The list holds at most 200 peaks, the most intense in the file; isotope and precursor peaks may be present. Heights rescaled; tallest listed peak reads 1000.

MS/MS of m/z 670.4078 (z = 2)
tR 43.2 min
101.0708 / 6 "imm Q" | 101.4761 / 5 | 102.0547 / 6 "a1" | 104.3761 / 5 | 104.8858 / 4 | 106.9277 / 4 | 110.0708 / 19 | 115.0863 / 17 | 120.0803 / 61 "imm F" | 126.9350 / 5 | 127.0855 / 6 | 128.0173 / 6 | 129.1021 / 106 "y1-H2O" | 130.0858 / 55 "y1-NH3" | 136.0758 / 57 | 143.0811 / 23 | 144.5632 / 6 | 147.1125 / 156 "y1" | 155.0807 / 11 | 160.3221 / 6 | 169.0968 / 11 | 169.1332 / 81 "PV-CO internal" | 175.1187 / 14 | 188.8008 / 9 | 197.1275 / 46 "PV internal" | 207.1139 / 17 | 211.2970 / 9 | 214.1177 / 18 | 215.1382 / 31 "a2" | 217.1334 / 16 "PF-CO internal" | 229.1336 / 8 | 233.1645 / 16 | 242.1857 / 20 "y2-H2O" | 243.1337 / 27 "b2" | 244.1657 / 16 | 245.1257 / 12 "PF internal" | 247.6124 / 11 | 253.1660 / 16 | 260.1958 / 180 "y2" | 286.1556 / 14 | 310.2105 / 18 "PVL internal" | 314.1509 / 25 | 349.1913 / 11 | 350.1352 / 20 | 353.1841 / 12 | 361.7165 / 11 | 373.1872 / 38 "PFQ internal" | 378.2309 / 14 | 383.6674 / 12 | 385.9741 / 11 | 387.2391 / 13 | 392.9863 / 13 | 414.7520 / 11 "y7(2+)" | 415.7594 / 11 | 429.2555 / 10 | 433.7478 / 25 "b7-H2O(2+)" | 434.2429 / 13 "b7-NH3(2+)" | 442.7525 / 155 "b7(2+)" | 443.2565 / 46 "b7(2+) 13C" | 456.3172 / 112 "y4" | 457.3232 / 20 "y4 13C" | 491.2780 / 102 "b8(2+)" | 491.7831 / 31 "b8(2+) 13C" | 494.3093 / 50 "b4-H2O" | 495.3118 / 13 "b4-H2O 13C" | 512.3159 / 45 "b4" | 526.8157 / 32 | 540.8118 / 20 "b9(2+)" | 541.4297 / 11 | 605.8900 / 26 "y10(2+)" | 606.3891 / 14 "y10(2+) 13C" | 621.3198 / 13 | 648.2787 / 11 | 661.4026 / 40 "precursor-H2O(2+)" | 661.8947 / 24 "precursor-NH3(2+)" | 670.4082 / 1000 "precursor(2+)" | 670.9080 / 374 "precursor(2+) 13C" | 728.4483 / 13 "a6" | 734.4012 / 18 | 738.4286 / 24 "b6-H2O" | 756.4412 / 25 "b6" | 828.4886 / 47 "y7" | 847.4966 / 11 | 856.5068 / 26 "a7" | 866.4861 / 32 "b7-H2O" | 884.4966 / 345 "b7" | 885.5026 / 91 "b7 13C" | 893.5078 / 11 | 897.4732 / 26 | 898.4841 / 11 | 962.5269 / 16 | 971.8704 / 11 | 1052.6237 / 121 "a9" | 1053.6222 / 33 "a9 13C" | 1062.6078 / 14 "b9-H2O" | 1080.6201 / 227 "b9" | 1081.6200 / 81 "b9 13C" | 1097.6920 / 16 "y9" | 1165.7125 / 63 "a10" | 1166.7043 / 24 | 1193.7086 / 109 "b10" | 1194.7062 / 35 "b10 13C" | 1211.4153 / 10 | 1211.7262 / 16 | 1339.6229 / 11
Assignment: ELLRPFQPVLK
Estimated confidence: 99%
Other candidates: none
Modifications: none
Formula: C64H106N16O15
Calculated mass: 1338.8024 Da
Error: -1.0 ppm
Matched intensity: 85%
Measured neutral mass: 1338.801 Da
Residues the ladder does not order: L3-R4, P5-F6

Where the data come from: Conditions of this sample: run type: standard. Fragmentation: HCD. The sample consists of synthetic peptides.